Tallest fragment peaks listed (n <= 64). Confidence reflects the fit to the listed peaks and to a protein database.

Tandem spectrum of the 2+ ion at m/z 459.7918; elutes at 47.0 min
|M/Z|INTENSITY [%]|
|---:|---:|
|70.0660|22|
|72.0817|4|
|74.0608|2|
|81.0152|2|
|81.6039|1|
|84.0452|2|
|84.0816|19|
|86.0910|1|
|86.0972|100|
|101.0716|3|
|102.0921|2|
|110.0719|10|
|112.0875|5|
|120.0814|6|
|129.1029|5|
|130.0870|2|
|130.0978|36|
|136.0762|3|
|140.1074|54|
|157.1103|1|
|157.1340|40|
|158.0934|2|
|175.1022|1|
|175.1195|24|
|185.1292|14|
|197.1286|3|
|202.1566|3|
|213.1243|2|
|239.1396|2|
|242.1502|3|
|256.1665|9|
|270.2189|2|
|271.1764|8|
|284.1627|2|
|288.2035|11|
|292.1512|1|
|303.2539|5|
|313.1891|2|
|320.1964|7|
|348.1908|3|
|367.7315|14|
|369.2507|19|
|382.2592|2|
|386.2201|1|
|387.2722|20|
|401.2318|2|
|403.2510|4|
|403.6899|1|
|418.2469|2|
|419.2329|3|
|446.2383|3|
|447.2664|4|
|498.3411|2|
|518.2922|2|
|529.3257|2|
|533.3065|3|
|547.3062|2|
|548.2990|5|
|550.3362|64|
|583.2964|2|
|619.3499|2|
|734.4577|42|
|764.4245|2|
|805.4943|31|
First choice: LAK(prop)YVIR
Confidence: 90%
Mods: propionylation on K3 | Precursor error: -0.9 ppm | Matched intensity: 65% | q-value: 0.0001 | Species: Homo sapiens | Residues whose order the peaks leave open: none
Explained peaks: Imm-V = 72.0817, Imm-L/I = 86.0972, Imm-R-NH3 = 112.0875, Imm-Y = 136.0762, y1-H2O = 157.1103, a2 = 157.1340, y1-NH3 = 158.0934, y1 = 175.1195, b2 = 185.1292, int AK(prop) = 256.1665, y2-NH3 = 271.1764, y2 = 288.2035, int K(prop)Y-CO = 320.1964, int K(prop)Y = 348.1908, y5²⁺ = 367.7315, b3 = 369.2507, y3 = 387.2722, y6²⁺ = 403.2510, int AK(prop)Y = 419.2329, y4-NH3 = 533.3065, y4 = 550.3362, y5 = 734.4577, y6 = 805.4943

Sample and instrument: Sample species: Homo sapiens. Recorded for this sample: strain: U2OS; material: cells (histone gel bands from total extract). Digestion of the proteins employed trypsin. Spectra were acquired by HCD fragmentation; the instrument was Q Exactive HF.